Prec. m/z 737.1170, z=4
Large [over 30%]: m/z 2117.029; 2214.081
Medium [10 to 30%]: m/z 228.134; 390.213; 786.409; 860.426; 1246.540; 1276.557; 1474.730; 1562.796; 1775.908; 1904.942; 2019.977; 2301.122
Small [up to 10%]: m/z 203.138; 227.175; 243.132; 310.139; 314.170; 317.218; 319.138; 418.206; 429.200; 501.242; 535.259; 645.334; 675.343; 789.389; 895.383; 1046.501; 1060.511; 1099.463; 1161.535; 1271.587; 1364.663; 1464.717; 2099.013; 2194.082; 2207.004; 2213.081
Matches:
- GFGGVQVSPPN(deam)ENVVVHNPSRPWWER: leaning
- GFGGVQVSPPNEN(deam)VVVHNPSRPWWER: doubtful
Too few site-determining ions to place the modification firmly.
Observed mass: 2944.439 Da
Annotation, assuming the first:
2214.08  y18+
2117.03  y17+
2019.98  y16+
1904.94  y15+
1562.80  y12+
228.13  internal-VQ
2301.12  y19+
390.21  a5+
1775.91  y14+
1464.72  b15-H2O+
2099.01  y17-H2O+
1364.66  y10+
310.14  internal-PPN(deam)
418.21  b5+
645.33  b7+
319.14  b4+

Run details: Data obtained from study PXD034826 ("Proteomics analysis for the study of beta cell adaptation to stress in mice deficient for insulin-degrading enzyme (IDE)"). Sample from Mus musculus. Conditions of this sample: strain: NOD; material: pancreatic islets. The proteins underwent trypsin digestion. The mass spectrometer was timsTOF. Fragment peaks have been charge-reduced to 1+ wherever their charge could be determined.